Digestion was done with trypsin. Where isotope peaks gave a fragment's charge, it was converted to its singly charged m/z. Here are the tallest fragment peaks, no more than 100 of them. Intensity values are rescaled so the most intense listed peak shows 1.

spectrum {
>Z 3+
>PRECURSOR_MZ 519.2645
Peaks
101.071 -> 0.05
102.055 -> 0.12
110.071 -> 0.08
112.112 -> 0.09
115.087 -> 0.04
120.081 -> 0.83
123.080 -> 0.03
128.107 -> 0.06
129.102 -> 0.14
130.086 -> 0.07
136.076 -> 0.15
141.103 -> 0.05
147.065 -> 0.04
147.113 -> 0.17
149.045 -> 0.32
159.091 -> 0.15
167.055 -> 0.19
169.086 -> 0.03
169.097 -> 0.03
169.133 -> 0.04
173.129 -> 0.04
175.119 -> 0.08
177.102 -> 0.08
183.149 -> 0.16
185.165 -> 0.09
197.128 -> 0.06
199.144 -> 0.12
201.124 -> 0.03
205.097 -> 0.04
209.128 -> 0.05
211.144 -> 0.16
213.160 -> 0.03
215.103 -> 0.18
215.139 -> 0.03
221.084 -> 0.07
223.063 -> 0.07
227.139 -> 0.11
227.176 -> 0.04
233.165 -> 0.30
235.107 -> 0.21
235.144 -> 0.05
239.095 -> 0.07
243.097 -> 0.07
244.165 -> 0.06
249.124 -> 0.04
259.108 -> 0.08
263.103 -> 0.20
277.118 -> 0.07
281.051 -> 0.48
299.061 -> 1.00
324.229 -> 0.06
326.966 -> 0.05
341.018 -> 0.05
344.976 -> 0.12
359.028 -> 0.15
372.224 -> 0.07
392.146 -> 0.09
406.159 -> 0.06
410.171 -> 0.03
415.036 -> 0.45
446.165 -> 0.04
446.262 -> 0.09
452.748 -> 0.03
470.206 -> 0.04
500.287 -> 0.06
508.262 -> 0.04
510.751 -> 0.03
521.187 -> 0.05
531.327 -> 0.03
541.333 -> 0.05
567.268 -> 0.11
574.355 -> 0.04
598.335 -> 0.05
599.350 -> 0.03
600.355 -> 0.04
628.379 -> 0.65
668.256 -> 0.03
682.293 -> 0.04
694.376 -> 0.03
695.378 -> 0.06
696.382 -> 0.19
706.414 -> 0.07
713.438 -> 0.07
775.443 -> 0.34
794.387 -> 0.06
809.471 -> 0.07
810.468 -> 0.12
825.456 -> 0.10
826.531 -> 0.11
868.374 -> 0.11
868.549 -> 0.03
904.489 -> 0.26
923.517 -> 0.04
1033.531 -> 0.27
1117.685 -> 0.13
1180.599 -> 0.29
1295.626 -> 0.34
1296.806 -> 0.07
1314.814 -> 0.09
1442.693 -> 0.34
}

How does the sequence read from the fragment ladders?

Precursor record: m/z 519.2645 | charge 3+ | neutral mass 1554.772 Da.

y series, C-terminal residue first, counted from water plus a proton (19.018):
y1 147.113: +128.095 = K
y(n) 531.327: +384.214 = an open gap
y(n) 628.379: +97.052 = P
y(n) 775.443: +147.064 = F
y(n) 904.489: +129.046 = E
y(n) 1033.531: +129.042 = E
y(n) 1180.599: +147.068 = F
y(n) 1295.626: +115.027 = D
y(n) 1442.693: +147.067 = F
Taking the last y ion from MH+ leaves 113.09 = L/I

Putting the steps together: LFDFEEFP[384.214]K. This is not a full sequence. Any L could be I.

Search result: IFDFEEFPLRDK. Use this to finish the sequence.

384.214: LRD, 384.212 by calculation
Calculated mass 1554.772 Da; observed 1554.772 Da.

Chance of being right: 0.99
Interpreted peaks:
102.06 immonium E
120.08 immonium F
129.10 y1-H2O
130.09 y1-NH3
147.11 y1
233.17 a2
392.15 int DFE
406.16 int FEE
410.17 int FDF
452.75 y7^2+
508.26 y8-H2O^2+
521.19 int DFEE
531.33 y4
628.38 y5
775.44 y6
904.49 y7
1033.53 y8
1180.60 y9
1295.63 y10
1442.69 y11